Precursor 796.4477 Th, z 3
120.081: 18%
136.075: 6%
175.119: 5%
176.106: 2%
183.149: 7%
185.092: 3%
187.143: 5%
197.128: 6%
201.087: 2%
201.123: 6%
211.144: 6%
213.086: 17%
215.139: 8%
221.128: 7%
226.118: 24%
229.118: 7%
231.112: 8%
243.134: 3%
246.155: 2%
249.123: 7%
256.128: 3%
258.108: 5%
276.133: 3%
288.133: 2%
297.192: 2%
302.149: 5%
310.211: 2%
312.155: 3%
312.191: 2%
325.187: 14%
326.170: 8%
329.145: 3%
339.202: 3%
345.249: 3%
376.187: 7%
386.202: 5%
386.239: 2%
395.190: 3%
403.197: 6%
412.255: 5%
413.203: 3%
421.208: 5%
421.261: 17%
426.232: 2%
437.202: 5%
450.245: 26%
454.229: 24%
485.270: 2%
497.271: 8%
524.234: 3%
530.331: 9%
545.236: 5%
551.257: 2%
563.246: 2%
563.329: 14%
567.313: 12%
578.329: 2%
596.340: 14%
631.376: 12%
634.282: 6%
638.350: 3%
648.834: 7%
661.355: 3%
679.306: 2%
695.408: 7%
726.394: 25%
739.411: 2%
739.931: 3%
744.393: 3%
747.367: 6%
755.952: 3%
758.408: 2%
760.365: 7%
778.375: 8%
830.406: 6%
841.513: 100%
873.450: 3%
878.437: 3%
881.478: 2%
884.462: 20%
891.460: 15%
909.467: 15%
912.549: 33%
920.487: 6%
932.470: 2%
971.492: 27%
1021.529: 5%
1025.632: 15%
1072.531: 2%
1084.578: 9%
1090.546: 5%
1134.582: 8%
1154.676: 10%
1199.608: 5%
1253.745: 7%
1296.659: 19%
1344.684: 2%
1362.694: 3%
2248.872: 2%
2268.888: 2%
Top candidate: FTATFEVLPQVELAPLTGQVVK (0.99)
Modified residues: none
Calculated monoisotopic mass: 2386.3148 Da
Precursor mass error: +2.7 ppm
Protein's organism: Candidatus Thiodictyon
Termini: one end was not made by the enzyme
Fragment annotation:
y3 +VVK 345.25
y5 +GQ 530.33
y6 +T 631.38
y8 +PL 841.51
y8 2+ 421.26
y9 +A 912.55
y10 +L 1025.63
y11 +E 1154.68
y12 +V 1253.75
y14 2+ +PQ 739.93
b2 +FT 249.12
b4 +AT 421.21
b8 909.47
b10 +PQ 1134.58
b12 +VE 1362.69
y8-H2O 2+ 412.26
b2-H2O 231.11
b3-H2O 302.15
b4-H2O 403.20
b6-H2O 679.31
b7-H2O 778.38
b8-H2O 891.46
b12-H2O 1344.68
a2 221.13
a8 881.48
internal-VLP 310.21
internal-PLT 312.19
internal-PQV 325.19
internal-LPQ 339.20
internal-FEV 376.19
internal-TGQV 386.20
internal-PQVE 454.23
internal-PLTGQ 497.27
internal-PQVEL 567.31
internal-PLTGQV 596.34
internal-PQVELA 638.35
Imm-F 120.08

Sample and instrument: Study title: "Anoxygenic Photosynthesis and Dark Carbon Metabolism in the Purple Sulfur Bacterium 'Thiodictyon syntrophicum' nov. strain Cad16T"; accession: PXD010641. The biological source of the sample is Candidatus Thiodictyon syntrophicum str. Cad16. Conditions of this sample: strain: Cad16T; genome: GCA_002813775.1; material: cells from in situ dialysis bag culture; medium: autotrophic Pfennig's medium II; setting: Lake Cadagno chemocline, in situ. Proteolysis: trypsin. Acquired on Q Exactive with HCD.